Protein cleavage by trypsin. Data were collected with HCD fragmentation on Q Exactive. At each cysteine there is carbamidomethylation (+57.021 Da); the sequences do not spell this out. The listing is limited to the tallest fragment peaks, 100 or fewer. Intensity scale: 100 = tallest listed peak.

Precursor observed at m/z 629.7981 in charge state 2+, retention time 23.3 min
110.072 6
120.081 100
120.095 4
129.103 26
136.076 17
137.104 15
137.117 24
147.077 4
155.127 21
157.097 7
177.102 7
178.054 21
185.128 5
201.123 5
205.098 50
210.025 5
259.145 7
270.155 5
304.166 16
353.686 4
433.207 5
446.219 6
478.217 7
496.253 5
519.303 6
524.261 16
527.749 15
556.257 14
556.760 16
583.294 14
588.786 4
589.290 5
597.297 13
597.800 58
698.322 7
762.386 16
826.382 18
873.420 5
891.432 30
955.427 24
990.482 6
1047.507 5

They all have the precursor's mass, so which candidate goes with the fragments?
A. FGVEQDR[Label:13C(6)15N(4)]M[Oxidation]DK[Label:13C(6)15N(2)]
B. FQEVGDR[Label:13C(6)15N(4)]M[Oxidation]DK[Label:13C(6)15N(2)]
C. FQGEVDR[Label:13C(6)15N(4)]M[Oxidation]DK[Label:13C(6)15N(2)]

Select A (FGVEQDR[Label:13C(6)15N(4)]M[Oxidation]DK[Label:13C(6)15N(2)]). How many b and y ions does each candidate match? 12 for A, 5 for B and 5 for C.

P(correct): 99%
Ions assigned:
  120.08 imm(F)
  129.10 int GV-CO
  137.12 y1-H2O
  155.13 y1
  157.10 int GV
  177.10 a2
  205.10 b2
  270.16 y2
  304.17 b3
  433.21 b4
  446.22 y7-CH4SO++
  478.22 y7++
  519.30 y4-CH4SO
  524.26 y9-CH4SO++
  527.75 y8++
  556.26 y9++
  556.76 y9++ isotope
  583.29 y4
  597.80 parent-CH4SO++
  698.32 y5
  762.39 y6-CH4SO
  826.38 y6
  891.43 y7-CH4SO
  955.43 y7